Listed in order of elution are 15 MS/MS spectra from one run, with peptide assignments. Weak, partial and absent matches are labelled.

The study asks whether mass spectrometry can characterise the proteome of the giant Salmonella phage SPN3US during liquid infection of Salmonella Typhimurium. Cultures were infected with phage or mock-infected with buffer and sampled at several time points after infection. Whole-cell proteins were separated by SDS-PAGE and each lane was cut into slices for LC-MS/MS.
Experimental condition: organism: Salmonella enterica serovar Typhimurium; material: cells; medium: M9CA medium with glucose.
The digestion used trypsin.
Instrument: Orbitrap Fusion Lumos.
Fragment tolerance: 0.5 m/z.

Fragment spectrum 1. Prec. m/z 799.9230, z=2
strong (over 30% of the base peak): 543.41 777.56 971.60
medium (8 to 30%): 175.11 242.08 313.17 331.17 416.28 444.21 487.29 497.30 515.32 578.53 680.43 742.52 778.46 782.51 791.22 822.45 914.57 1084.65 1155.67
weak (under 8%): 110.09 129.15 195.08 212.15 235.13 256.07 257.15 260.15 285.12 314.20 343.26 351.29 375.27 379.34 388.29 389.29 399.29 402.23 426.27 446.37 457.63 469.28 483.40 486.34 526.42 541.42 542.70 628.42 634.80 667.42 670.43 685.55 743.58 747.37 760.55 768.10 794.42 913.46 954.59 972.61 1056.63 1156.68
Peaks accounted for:
- 175.11: y1 +R
- 375.27: y3 +TV
- 446.37: y4 +A
- 543.41: y5 +P
- 680.43: y6 +H
- 777.56: y7 +P
- 914.57: y8 +H
- 971.60: y9 +G
- 486.34: y9^2+
- 1084.65: y10 +I
- 1155.67: y11 +A
- 578.53: y11^2+
- 670.43: y13^2+ +AI
- 742.52: y15^2+ +GS
- 260.15: b3 +N(+0.98)GS
- 331.17: b4 +A
- 444.21: b5 +I
- 515.32: b6 +A
- 628.42: b7 +I
- 685.55: b8 +G
- 822.45: b9 +H
- 1056.63: b11 +PH
- 526.42: y5-NH3
- 760.55: y7-NH3
- 954.59: y9-NH3
- 242.08: b3-H2O
- 313.17: b4-H2O
- 426.27: b5-H2O
- 497.30: b6-H2O
- 667.42: b8-H2O
- 416.28: a5
- 487.29: a6
- 794.42: a9
- 791.22: p-H2O^2+
- 110.09: immonium H
- 778.46: y7 M+1
- 972.61: y9 M+1
- 1156.68: y11 M+1
Proposed peptide: N(+0.98)GSAIAIGHPHPATVR
How sure: near certain
Formula: C69H111N23O21 | Precursor mass error: -0.7 ppm | Bonds covered: 13 of 15 | Residues whose order the peaks leave open: G2-S3, T14-V15

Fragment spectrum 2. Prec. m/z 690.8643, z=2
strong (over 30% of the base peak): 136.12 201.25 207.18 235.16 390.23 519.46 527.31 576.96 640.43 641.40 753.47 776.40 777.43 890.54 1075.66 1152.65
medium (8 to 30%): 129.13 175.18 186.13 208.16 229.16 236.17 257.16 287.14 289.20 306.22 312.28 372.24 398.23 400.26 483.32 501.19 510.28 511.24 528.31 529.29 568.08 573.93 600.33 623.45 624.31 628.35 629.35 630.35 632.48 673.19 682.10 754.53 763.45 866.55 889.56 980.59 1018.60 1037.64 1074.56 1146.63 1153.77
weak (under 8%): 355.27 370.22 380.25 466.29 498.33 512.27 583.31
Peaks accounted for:
- 175.18: y1 +R
- 289.20: y2 +N
- 390.23: y3 +T
- 527.31: y4 +H
- 640.43: y5 +L
- 753.47: y6 +I
- 866.55: y7 +I
- 980.59: y8 +N
- 1037.64: y9 +G
- 519.46: y9^2+
- 1152.65: y10 +N(+0.98)
- 576.96: y10^2+
- 229.16: b2 +VE
- 628.35: b6
- 372.24: y3-H2O
- 623.45: y5-NH3
- 498.33: b5-NH3
- 1074.56: b10-H2O
- 201.25: a2
- 600.33: a6
- 510.28: y4-NH3 or y9-H2O^2+
- 682.10: p-H2O^2+
- 528.31: y4 M+1
- 641.40: y5 M+1
- 754.53: y6 M+1
- 1153.77: y10 M+1
Proposed peptide: VEN(+0.98)GNIILHTNR
How sure: near certain
Formula: C58H97N19O20 | Precursor mass error: -1.2 ppm | Bonds covered: 10 of 11 | Residues whose order the peaks leave open: V1-E2

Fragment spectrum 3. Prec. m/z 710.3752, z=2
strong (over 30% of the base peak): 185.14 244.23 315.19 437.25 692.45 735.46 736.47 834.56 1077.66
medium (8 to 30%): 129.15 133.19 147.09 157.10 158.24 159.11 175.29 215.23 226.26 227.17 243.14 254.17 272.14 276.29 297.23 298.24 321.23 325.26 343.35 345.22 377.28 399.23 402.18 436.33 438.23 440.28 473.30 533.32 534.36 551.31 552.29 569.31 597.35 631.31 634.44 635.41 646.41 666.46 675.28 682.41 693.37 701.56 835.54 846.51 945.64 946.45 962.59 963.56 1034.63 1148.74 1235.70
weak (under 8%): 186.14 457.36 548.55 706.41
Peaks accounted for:
- 175.29: y1 +R
- 276.29: y2 +T
- 377.28: y3 +T
- 533.32: y5 +GV
- 634.44: y6 +T
- 735.46: y7 +T
- 834.56: y8 +V
- 963.56: y9 +Q(+0.98)
- 1077.66: y10 +N
- 1148.74: y11 +A
- 1235.70: y12 +S
- 185.14: b2 +IA
- 272.14: b3 +S
- 343.35: b4 +A
- 457.36: b5 +N
- 254.17: b3-H2O
- 325.26: b4-H2O
- 440.28: b5-NH3
- 569.31: b6-NH3
- 244.23: a3
- 315.19: a4
- 157.10: a2 or y1-H2O
- 701.56: p-H2O^2+
- 534.36: y5 M+1
- 635.41: y6 M+1
- 736.47: y7 M+1
- 835.54: y8 M+1
Proposed peptide: IASANQ(+0.98)VTTGVTTR
How sure: very likely
Competing matches: IASAN(+0.98)QVTTGVTTR - long shot
Formula: C58H102N18O23 | Precursor mass error: -0.5 ppm | Bonds covered: 11 of 13 | Residues whose order the peaks leave open: I1-A2, G10-V11

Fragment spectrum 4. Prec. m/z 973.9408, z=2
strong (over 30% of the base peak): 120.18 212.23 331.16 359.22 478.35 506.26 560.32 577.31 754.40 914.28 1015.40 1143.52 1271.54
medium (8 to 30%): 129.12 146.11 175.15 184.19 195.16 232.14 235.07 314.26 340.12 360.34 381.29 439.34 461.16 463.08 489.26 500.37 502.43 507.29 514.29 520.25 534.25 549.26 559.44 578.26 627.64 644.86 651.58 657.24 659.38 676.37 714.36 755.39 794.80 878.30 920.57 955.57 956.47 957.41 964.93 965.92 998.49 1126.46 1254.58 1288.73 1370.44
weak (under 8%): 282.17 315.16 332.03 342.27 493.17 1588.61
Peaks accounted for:
- 175.15: y1 +R
- 232.14: y2 +G
- 520.25: y4 +C(+57.02)Q
- 657.24: y5 +H
- 754.40: y6 +P
- 914.28: y7 +C(+57.02)
- 1015.40: y8 +T
- 1143.52: y9 +Q
- 1271.54: y10 +Q
- 1588.61: y13 +FAV
- 212.23: b2 +(+26.02)-QG
- 359.22: b3 +F
- 506.26: b4 +F
- 577.31: b5 +A
- 676.37: b6 +V
- 714.36: b12^2+
- 998.49: y8-NH3
- 1126.46: y9-NH3
- 1254.58: y10-NH3
- 195.16: b2-NH3
- 489.26: b4-NH3
- 560.32: b5-NH3
- 659.38: b6-NH3
- 184.19: a2
- 331.16: a3
- 478.35: a4
- 549.26: a5
- 794.80: y13^2+ or b13^2+
- 964.93: p-H2O^2+
- 120.18: immonium F
- 507.29: b4 M+1
- 578.26: b5 M+1
- 755.39: y6 M+1
Proposed peptide: (+26.02)-QGFFAVQQTC(+57.02)PHC(+57.02)QGR
How sure: very likely
Precursor mass error: -0.3 ppm | Bonds covered: 13 of 15 | Residues whose order the peaks leave open: Q1-G2, C13-Q14

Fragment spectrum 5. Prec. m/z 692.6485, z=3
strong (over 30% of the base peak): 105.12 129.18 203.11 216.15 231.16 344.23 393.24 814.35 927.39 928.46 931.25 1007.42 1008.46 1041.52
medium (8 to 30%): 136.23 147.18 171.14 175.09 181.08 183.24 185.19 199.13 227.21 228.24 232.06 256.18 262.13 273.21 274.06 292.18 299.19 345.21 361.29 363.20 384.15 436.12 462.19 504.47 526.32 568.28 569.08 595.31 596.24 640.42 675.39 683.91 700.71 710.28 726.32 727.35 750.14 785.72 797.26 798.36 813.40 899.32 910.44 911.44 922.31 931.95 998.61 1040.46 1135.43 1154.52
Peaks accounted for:
- 175.09: y1 +R
- 393.24: y2 +W(+31.99)
- 595.31: y4 +SD
- 710.28: y5 +D
- 797.26: y6 +S
- 910.44: y7 +L
- 1007.42: y8 +P
- 504.47: y8^2+
- 568.28: y9^2+ +K
- 700.71: y11^2+ +TY
- 750.14: y12^2+ +V
- 785.72: y13^2+ +A
- 931.25: y16^2+ +GSM(+15.99)
- 216.15: b2 +SQ
- 273.21: b3 +G
- 640.42: b12^2+
- 683.91: b13^2+ +S
- 199.13: b2-NH3
- 256.18: b3-NH3
- 526.32: b10-H2O^2+
- 136.23: immonium Y
- 596.24: y4 M+1
- 798.36: y6 M+1
- 1008.46: y8 M+1
Proposed peptide: SQGSM(+15.99)AVTYKPLSDSDW(+31.99)R
How sure: very likely
Formula: C87H134N24O33S | Precursor mass error: -1.4 ppm | Bonds covered: 13 of 17 | Residues whose order the peaks leave open: S1-Q2, S4-M5, T8-Y9, S15-D16

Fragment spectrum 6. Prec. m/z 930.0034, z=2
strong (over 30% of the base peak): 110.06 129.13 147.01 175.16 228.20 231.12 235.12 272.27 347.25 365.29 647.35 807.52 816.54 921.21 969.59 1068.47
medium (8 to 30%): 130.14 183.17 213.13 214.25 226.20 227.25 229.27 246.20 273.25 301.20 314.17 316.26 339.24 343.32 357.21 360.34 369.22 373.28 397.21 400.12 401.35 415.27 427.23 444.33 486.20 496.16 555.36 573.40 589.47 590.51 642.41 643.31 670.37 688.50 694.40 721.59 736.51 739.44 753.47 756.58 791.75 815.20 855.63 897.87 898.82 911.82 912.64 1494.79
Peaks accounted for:
- 147.01: y1 +K
- 246.20: y2 +V
- 360.34: y3 +N
- 756.58: y7
- 855.63: y8 +V
- 969.59: y9 +N
- 1068.47: y10 +V
- 1494.79: y14
- 816.54: y15^2+ +H
- 228.20: b2 +VK
- 365.29: b3 +H
- 129.13: y1-H2O
- 343.32: y3-NH3
- 347.25: b3-H2O
- 444.33: b4-H2O
- 807.52: b15^2+ or y15-H2O^2+
- 921.21: p-H2O^2+
- 110.06: immonium H
Proposed peptide: VKHPSEIVNVGD(-18.01)EINVK
How sure: likely
Competing matches: VKHPSEIVNVGDE(-18.01)INVK - long shot

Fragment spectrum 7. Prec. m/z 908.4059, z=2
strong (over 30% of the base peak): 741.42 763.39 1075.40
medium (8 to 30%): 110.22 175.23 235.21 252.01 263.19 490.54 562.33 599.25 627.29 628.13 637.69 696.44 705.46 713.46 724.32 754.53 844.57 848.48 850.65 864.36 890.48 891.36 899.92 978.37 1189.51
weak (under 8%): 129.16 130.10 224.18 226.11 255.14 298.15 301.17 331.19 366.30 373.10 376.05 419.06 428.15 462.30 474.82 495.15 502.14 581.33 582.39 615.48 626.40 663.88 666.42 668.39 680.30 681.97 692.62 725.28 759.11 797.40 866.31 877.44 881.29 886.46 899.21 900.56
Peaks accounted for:
- 175.23: y1 +R
- 666.42: y5
- 763.39: y6 +P
- 877.44: y7 +N
- 978.37: y8 +T
- 1075.40: y9 +P
- 1189.51: y10 +N
- 663.88: y11^2+ +H
- 263.19: b2 +DF
- 376.05: b3 +L
- 490.54: b4 +N
- 627.29: b5 +H
- 741.42: b6 +N
- 562.33: y4-NH3
- 724.32: b6-NH3
- 235.21: a2
- 462.30: a4
- 599.25: a5
- 713.46: a6
- 110.22: immonium H
- 725.28: b6-NH3 M+1
Proposed peptide: DFLNHNPTNPSW(+31.99)ADR
How sure: very likely
Formula: C78H110N24O27 | Precursor mass error: +0.0 ppm | Bonds covered: 10 of 14 | Residues whose order the peaks leave open: D1-F2, S11-D14

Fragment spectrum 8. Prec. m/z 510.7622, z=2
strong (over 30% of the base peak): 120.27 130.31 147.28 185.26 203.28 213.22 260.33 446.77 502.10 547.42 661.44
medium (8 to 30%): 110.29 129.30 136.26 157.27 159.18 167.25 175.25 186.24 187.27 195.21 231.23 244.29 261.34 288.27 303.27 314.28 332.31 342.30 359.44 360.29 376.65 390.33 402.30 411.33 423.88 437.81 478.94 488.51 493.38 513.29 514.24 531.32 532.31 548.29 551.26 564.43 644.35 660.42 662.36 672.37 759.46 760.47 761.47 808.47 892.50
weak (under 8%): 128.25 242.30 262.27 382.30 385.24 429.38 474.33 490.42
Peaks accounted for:
- 147.28: y1 +K
- 260.33: y2 +I
- 359.44: y3 +V
- 490.42: y4 +M
- 547.42: y5 +G
- 661.44: y6 +N
- 808.47: y7 +F
- 213.22: b2 +(+26.02)-EG
- 360.29: b3 +F
- 474.33: b4 +N
- 531.32: b5 +G
- 761.47: b7 +MV
- 242.30: y2-H2O
- 195.21: b2-H2O
- 513.29: b5-H2O
- 644.35: b6-H2O
- 128.25: a1
- 185.26: a2
- 332.31: a3
- 342.30: y3-NH3 or b3-H2O
- 502.10: p-H2O^2+
- 120.27: immonium F
- 532.31: b5 M+1
- 548.29: y5 M+1
Proposed peptide: (+26.02)-EGFNGMVIK
How sure: likely

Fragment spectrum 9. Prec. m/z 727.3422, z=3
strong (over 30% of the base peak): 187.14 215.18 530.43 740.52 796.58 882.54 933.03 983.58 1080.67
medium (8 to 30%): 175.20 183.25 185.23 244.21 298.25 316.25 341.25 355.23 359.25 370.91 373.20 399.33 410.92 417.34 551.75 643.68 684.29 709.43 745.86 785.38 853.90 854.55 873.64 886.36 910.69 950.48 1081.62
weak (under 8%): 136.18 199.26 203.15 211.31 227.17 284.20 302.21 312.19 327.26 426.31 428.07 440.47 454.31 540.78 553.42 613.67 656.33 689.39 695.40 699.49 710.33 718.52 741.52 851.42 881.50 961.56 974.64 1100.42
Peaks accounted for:
- 175.20: y1 +R
- 417.34: y3 +LE
- 530.43: y4 +I
- 740.52: y6 +PI
- 370.91: y6^2+
- 854.55: y7 +N
- 428.07: y7^2+
- 1080.67: y9 +PE
- 540.78: y9^2+
- 689.39: y11^2+ +C(+57.02)D(+21.98)
- 745.86: y12^2+ +L
- 796.58: y13^2+ +T
- 853.90: y14^2+ +D
- 933.03: y16^2+ +TG
- 215.18: b2 +DV
- 316.25: b3 +T
- 1100.42: b10
- 974.64: y17-H2O^2+
- 298.25: b3-H2O
- 785.38: b8-H2O
- 187.14: a2
- 399.33: y3-H2O or b4-H2O
- 873.64: b16-H2O^2+ or y15-H2O^2+
- 882.54: y15^2+ or b16^2+
- 983.58: y8 or y17^2+
- 741.52: y6 M+1
- 1081.62: y9 M+1
Proposed peptide: DVTTGDTLC(+57.02)DPENPIILER, carrying a sodium ion in place of a proton (+21.982 Da) at an undetermined site
How sure: very likely

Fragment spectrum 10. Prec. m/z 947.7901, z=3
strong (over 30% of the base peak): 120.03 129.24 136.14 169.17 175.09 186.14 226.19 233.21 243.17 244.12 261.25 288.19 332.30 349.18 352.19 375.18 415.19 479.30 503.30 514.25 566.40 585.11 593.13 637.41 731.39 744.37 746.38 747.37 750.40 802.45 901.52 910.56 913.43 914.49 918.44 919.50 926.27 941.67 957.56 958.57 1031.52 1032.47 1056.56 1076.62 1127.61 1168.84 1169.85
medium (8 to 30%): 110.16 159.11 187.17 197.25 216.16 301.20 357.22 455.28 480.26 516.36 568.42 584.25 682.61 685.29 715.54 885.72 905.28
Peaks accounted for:
- 261.25: y2 +NK
- 332.30: y3 +A
- 479.30: y4 +F
- 566.40: y5 +S
- 637.41: y6 +A
- 750.40: y7 +L
- 913.43: y8 +Y
- 1076.62: y9 +Y
- 584.25: b6
- 731.39: b7 +F
- 802.45: b8 +A
- 901.52: b9 +V
- 357.22: b7-H2O^2+
- 175.09: a2
- 243.17: y2-H2O or b5^2+
- 941.67: p-H2O^3+
- 120.03: immonium F
- 136.14: immonium Y
Proposed peptide: DSGKPVFAVGENYSQGQYYLASFANK with an M+1 precursor
How sure: near certain
Formula: C129H186N32O41 | Bonds covered: 12 of 25 | Residues whose order the peaks leave open: D1-V6, G10-Q17, N25-K26

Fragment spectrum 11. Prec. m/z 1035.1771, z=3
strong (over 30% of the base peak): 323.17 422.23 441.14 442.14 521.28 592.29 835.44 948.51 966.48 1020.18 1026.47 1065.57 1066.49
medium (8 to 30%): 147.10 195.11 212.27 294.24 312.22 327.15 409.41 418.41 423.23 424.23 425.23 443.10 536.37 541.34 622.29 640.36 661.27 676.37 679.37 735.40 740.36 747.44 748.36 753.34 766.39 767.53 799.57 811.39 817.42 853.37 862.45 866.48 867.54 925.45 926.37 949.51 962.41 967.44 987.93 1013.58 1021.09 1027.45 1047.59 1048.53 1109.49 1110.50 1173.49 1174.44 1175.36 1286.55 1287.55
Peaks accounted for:
- 147.10: y1 +K
- 294.24: y2 +F
- 536.37: y4 +NQ
- 740.36: y6 +GM(+15.99)
- 811.39: y7 +A
- 926.37: y8 +N(+0.98)
- 1027.45: y9 +T
- 1020.18: y18^2+
- 195.11: b2 +GH
- 323.17: b3 +Q
- 521.28: b5 +VV
- 592.29: b6 +A
- 679.37: b7 +S
- 766.39: b8 +S
- 853.37: b9 +S
- 966.48: b10 +L
- 1065.57: b11 +V
- 753.34: b15^2+
- 661.27: b7-H2O
- 748.36: b8-H2O
- 835.44: b9-H2O
- 948.51: b10-H2O
- 1047.59: b11-H2O
- 1048.53: b11-NH3
- 422.23: y3 or b4
- 967.44: b10 M+1
- 1066.49: b11 M+1
Proposed peptide: GHQVVASSSLVPNNDPTLLFTN(+0.98)AGM(+15.99)NQFK
How sure: toss-up
Competing matches: GHQVVASSSLVPNN(+0.98)DPTLLFTNAGM(+15.99)NQFK - long shot; GHQVVASSSLVPN(+0.98)NDPTLLFTNAGM(+15.99)NQFK - long shot

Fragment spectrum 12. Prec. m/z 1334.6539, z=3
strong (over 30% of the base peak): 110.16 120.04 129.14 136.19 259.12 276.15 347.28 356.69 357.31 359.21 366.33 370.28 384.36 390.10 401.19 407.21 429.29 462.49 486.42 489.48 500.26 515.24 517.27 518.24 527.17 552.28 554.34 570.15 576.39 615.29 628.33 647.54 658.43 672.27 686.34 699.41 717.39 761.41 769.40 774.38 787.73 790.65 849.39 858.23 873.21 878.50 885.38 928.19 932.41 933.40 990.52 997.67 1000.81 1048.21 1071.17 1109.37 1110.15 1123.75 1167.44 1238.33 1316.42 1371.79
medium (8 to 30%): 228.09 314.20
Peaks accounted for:
- 390.10: y3 +LTR(+0.98)
- 717.39: y6 +QAQ
- 1071.17: y19^2+
- 276.15: b2 +FQ
- 347.28: b3 +A
- 1123.75: b10
- 1109.37: b19^2+
- 314.20: b6-H2O^2+
- 110.16: immonium H
- 120.04: immonium F
- 136.19: immonium Y
Proposed peptide: FQAANLQVHNIYAEYVHFADLNAPLNDSEQAQLTR(+0.98)
How sure: long shot
Competing matches: FQAANLQ(+0.98)VHNIYAEYVHFADLNAPLNDSEQAQLTR - long shot; FQAAN(+0.98)LQVHNIYAEYVHFADLNAPLNDSEQAQLTR - long shot; FQAAN(+0.98)LQVHNLYAEYVHFADLNAPLNDSEQAQLTR - long shot

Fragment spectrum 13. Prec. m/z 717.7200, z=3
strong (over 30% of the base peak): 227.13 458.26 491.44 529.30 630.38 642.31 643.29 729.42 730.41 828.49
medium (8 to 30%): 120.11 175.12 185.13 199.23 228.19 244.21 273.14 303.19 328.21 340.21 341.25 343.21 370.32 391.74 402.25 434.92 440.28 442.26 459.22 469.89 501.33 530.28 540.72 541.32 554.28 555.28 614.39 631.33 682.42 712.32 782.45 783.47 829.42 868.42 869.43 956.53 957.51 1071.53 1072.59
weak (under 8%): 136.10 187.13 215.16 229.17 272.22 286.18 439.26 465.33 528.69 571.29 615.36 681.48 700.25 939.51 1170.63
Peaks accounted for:
- 175.12: y1 +R
- 303.19: y2 +Q
- 402.25: y3 +V
- 501.33: y4 +V
- 630.38: y5 +E
- 729.42: y6 +V
- 828.49: y7 +V
- 956.53: y8 +Q
- 1071.53: y9 +D
- 1170.63: y10 +V
- 273.14: b2 +(+42.01)-VM
- 458.26: b4 +GQ
- 529.30: b5 +A
- 642.31: b6 +L
- 370.32: b7^2+ +P
- 868.42: b8 +E
- 491.44: b9^2+ +L
- 540.72: b10^2+ +V
- 286.18: y2-NH3
- 939.51: y8-NH3
- 440.28: b4-H2O
- 459.22: b4 M+1
- 530.28: b5 M+1
- 631.33: y5 M+1
- 643.29: b6 M+1
- 730.41: y6 M+1
- 829.42: y7 M+1
- 869.43: b8 M+1
- 957.51: y8 M+1
- 1072.59: y9 M+1
Proposed peptide: (+42.01)-VMGQALPELVDQVVEVVQR
How sure: very likely
Formula: C94H159N25O30S | Precursor mass error: -1.1 ppm | Bonds covered: 16 of 18 | Residues whose order the peaks leave open: V1-M2, G3-Q4

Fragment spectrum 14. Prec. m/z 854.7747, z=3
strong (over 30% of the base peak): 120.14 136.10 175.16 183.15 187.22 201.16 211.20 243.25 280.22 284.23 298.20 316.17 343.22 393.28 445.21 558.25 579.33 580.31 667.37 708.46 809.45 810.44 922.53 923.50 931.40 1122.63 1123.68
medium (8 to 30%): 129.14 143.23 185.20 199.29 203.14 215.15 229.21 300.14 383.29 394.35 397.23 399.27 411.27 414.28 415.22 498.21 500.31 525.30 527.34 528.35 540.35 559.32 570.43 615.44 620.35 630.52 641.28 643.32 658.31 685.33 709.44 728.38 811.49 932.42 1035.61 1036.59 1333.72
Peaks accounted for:
- 175.16: y1 +R
- 393.28: y3 +FA
- 579.33: y5 +SV
- 708.46: y6 +E
- 809.45: y7 +T
- 922.53: y8 +I
- 1035.61: y9 +L
- 1122.63: y10 +S
- 667.37: y12^2+ +PL
- 229.21: b1 +(+42.01)-W
- 931.40: b8
- 399.27: b3-H2O
- 527.34: b4-H2O
- 685.33: b6-H2O
- 201.16: a1
- 120.14: immonium F
- 709.44: y6 M+1
- 932.42: b8 M+1
Proposed peptide: (+42.01)-WTSQSALDLGEPLSLITESVFAR
How sure: very likely
Formula: C115H180N28O38 | Precursor mass error: +0.4 ppm | Bonds covered: 11 of 22 | Residues whose order the peaks leave open: T2-D8, L9-E11, P12-L13, S19-V20, F21-A22

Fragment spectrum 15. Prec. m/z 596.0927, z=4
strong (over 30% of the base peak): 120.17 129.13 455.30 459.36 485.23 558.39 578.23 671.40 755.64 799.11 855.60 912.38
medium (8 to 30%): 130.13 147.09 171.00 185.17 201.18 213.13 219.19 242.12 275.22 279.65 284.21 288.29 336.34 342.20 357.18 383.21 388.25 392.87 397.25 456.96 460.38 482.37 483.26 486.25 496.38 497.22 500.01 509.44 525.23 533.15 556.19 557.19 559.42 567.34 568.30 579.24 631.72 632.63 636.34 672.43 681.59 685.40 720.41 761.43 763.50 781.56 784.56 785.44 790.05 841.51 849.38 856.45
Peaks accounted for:
- 288.29: y2 +IR
- 459.36: y4 +NG
- 556.19: y5 +P
- 685.40: y6 +E
- 784.56: y7 +V
- 357.18: b4
- 568.30: b11^2+
- 455.30: b13^3+ +VK
- 755.64: b14^2+ +F
- 799.11: b15^2+ +S
- 242.12: b3-H2O
- 120.17: immonium F
- 460.38: y4 M+1
- 785.44: y7 M+1
Proposed peptide: TGTPVKVINQPVKFSVEPNGIR with an M+1 precursor
How sure: very likely
Formula: C107H178N30O31 | Bonds covered: 9 of 21 | Residues whose order the peaks leave open: T1-P4, V5-P11, V12-K13, N19-G20, I21-R22